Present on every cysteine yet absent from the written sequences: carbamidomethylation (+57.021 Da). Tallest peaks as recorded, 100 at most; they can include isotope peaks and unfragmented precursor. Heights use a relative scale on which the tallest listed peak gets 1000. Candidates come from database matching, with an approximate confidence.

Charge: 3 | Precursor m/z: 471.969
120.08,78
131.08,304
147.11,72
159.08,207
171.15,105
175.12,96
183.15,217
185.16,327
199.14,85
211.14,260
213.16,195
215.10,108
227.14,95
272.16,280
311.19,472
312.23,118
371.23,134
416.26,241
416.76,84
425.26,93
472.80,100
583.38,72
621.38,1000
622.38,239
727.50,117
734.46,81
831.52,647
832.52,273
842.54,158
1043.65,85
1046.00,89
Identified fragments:
  131.08 a2
  159.08 b2
  171.15 internal VV-CO
  175.12 y1
  183.15 internal LP-CO
  185.16 internal LV-CO
  199.14 internal VV
  211.14 internal LP
  213.16 internal LV
  272.16 b3
  311.19 y5^2
  312.23 internal LVV
  371.23 b4
  416.26 y7^2
  416.76 y7^2 M+1
  425.26 y3
  583.38 b6
  621.38 y5
  622.38 y5 M+1
  734.46 y6
  831.52 y7
  832.52 y7 M+1
Top candidate: SALVVLPLPVLHR [0.99]
PTMs: none
Backbone bonds with an ion: 8 of 12
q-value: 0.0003
Organism: Caenorhabditis elegans
Order not shown by the fragments: S1-A2, V5-L6, P9-V10, L11-H12

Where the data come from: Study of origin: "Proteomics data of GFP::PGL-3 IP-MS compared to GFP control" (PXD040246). Sample origin: Caenorhabditis elegans. The sample: material: embryos; treatment: heat stress (26 °C); extract: GFP-Trap immunoprecipitation. Enzyme: trypsin. Fragmentation was carried out by HCD, with Orbitrap Exploris 480 as the instrument.